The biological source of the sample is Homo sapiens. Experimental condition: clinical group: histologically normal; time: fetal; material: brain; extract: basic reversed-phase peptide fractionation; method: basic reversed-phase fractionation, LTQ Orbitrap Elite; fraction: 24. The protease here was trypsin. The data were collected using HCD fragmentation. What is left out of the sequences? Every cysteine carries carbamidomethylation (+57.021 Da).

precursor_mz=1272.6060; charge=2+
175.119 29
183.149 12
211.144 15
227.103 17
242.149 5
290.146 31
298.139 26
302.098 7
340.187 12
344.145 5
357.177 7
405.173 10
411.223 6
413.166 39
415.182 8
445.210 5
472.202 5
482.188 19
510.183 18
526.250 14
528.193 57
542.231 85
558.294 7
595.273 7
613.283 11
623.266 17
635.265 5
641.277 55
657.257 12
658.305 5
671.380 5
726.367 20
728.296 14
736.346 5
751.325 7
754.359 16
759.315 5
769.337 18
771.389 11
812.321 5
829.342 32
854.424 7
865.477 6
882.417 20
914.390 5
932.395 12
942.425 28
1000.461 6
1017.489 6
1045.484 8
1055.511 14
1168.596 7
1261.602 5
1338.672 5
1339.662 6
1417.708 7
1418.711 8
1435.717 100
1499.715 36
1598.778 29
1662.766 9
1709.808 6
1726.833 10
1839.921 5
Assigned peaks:
y13-CH4SO: 1435.72
y4: 542.23
int PEADD: 528.19
b6: 641.28
int PEAD: 413.17
y13: 1499.72
y7: 829.34
y2: 290.15
y14-CH4SO: 1598.78
y1: 175.12
y8: 942.43
int PEA: 298.14
b8: 882.42
a7: 726.37
b6-H2O: 623.27
int PE: 227.10
b7: 754.36
b2: 211.14
y6: 728.30
b5: 526.25
y9: 1055.51
b3: 340.19
a2: 183.15
y5: 657.26
a6: 613.28
y3: 405.17
y15-CH4SO: 1726.83
y14: 1662.77
b9: 1045.48
int ADDI: 415.18
int ADD: 302.10
int PSM[Oxidation]LL: 558.29
y10: 1168.60
a8: 854.42
int DIQ: 357.18
b4: 411.22
a9: 1017.49
y12-CH4SO: 1338.67
int IQ: 242.15
y16-CH4SO: 1839.92
int DDI: 344.15
b7-H2O: 736.35
int PSM[Oxidation]LLL: 671.38
int PSM[Oxidation]L: 445.21
y7-NH3: 812.32
int DDIQ: 472.20
Best hit: LPEADDIQYPSM[Oxidation]LLLTADHDDR [secure, 99%]
Modified residues: oxidation on M12; Monoisotopic mass: 2543.1850 Da; Intensity explained: 85%; Protein: Prolyl endopeptidase (PREP, P48147); Location: 622-643; Taxon: Homo sapiens; Measured neutral mass: 2543.197 Da